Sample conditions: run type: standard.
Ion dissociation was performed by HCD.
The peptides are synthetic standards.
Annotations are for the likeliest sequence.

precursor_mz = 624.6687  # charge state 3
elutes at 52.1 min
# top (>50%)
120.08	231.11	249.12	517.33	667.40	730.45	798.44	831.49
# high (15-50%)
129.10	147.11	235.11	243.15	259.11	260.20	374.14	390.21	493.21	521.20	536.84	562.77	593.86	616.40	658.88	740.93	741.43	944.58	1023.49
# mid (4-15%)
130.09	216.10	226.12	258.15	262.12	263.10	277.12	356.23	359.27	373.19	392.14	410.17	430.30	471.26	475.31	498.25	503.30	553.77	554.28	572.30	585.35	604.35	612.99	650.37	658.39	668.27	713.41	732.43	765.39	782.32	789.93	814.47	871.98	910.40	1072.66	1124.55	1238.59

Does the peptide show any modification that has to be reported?
Modifications to report: none.

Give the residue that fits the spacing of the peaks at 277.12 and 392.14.
The residue mass of aspartate (D) is 115.03, which matches the gap of 115.02.

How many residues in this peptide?
16 amino acid residues.

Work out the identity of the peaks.
147.11 y1 +K; 260.20 y2 +I; 359.27 y3 +V; 430.30 y4 +A; 517.33 y5 +S; 616.40 y6 +V; 730.45 y7 +N; 831.49 y8 +T; 944.58 y9 +I; 1072.66 y10 +K; 536.84 y10^2+; 593.86 y11^2+ +N; 667.40 y12^2+ +F; 740.93 y13^2+ +F; 798.44 y14^2+ +D; 871.98 y15^2+ +F; 277.12 b2 +EF; 392.14 b3 +D; 129.10 y1-18; 130.09 y1-17; 713.41 y7-17; 814.47 y8-17; 585.35 y11-17^2+; 658.39 y12-18^2+; 658.88 y12-17^2+; 789.93 y14-17^2+; 259.11 b2-18; 374.14 b3-18; 521.20 b4-18; 668.27 b5-18; 782.32 b6-18; 910.40 b7-18; 1023.49 b8-18; 1124.55 b9-18; 562.77 b9-18^2+; 1238.59 b10-18; 249.12 a2; 216.10 int. TN; 235.11 int. FD-28; 243.15 int. NK; 258.15 int. VSA; 262.12 int. FN; 263.10 int. FD; 356.23 int. NKI; 390.21 int. FNK; 410.17 int. FDF; 503.30 int. FNKI; 120.08 F immonium; 741.43 y13^2+ 13C

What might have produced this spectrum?
EFDFFNKITNVSAVIK
P(correct): 0.99

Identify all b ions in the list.
b2 and b3.

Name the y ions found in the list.
y1, y2, y3, y4, y5, y6, y7, y8, y9, y10, y11, y12, y13, y14 and y15.